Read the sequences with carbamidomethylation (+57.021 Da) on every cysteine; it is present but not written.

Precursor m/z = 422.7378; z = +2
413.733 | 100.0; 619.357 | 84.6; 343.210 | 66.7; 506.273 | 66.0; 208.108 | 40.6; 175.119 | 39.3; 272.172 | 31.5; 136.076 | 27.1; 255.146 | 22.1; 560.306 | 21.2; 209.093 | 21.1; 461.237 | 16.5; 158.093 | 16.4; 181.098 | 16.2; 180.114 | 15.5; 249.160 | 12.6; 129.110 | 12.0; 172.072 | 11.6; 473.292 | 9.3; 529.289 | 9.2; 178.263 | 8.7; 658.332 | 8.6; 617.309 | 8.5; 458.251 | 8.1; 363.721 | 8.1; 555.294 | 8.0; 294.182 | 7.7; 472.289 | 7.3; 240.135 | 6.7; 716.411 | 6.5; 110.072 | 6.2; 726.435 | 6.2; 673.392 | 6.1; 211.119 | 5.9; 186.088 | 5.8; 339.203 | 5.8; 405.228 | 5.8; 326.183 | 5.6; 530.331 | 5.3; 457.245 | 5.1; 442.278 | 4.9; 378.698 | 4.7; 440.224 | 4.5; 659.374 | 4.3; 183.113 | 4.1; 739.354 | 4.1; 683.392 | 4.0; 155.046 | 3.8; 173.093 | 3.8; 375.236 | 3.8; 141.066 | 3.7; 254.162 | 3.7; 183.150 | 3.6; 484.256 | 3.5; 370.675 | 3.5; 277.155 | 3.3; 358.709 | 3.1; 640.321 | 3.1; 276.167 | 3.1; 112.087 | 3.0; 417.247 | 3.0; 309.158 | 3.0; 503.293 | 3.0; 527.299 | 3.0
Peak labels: 175.12 y1 +R, 272.17 y2 +P, 343.21 y3 +A, 506.27 y4 +Y, 619.36 y5 +L, 716.41 y6 +P, 358.71 y6(2+), 339.20 b3 +QPL, 158.09 y1-17, 254.16 y2-18, 255.15 y2-17, 326.18 y3-17, 208.11 b2-18, 209.09 b2-17, 484.26 b4-18, 555.29 b5-18, 413.73 precursor-18(2+), 249.16 int LY-28, 277.16 int LY, 112.09 imm. R-17, 136.08 imm. Y
Hits:
  QPLYAPR: 0.99
Modified residues: none; Molecular formula: C39H61N11O10; Calculated mass: 843.4603 Da; Mass error: +0.9 ppm; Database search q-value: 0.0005; Stretches of unproven order: none

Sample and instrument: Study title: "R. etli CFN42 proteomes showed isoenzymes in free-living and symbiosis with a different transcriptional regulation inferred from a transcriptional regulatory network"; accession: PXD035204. The specimen is from Rhizobium etli CFN 42. Conditions of this sample: strain: CFN42; material: free-living cells; setting: free-living culture; time: 6 h growth; medium: minimal medium with ammonium chloride and succinate. The proteins were cleaved with trypsin. MS instrument: LTQ | fragmentation: HCD.